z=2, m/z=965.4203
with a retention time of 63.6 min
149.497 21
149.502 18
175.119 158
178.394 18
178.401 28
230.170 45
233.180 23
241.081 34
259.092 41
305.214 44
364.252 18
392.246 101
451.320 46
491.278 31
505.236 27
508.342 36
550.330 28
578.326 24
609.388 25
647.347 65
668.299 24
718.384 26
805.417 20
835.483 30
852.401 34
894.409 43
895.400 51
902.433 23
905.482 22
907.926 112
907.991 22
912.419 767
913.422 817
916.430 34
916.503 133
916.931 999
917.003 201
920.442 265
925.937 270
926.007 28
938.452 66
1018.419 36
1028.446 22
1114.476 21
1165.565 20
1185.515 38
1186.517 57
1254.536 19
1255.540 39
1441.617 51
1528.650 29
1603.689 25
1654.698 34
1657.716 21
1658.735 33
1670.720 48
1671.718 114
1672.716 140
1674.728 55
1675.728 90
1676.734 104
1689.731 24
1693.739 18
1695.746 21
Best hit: (+304.21)-SWS(+79.97)ASDPFYTNDR (confident)
Modified residues: a TMTpro tag on the N-terminus and phosphorylation on S3 | Elemental formula: C76[13C]7H118N19[15N]2O30P | Theoretical neutral mass: 1928.8267 Da | Precursor mass error: -0.3 ppm | Explained intensity: 45% | Bonds covered: 8 of 12 | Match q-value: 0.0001
Assignments: y1 +R = 175.119; y4 +TND = 505.236; y5 +Y = 668.299; y7 +PF = 912.419; y9 +SD = 1114.476; y10 +A = 1185.515; b1 +(+304.21)-S = 392.246; b2 +W = 578.326; b6 = 1018.419; y7-H2O = 894.409; y7-NH3 = 895.400; y11-H3PO4 = 1254.536; b3-H3PO4 = 647.347; b4-H3PO4 = 718.384; b5-H3PO4 = 805.417; b6-H3PO4 = 920.442; a1 = 364.252; a2 = 550.330; precursor-H3PO4++ = 916.430; cleaved tag = 305.214; y7 13C = 913.422

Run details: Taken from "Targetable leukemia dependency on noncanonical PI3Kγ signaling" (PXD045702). This one is from Homo sapiens. The sample: extract: phosphopeptide enrichment (Fe-NTA). Proteins were cut into peptides with trypsin. The fragmentation method was HCD, and the measurements were made on Orbitrap Fusion Lumos.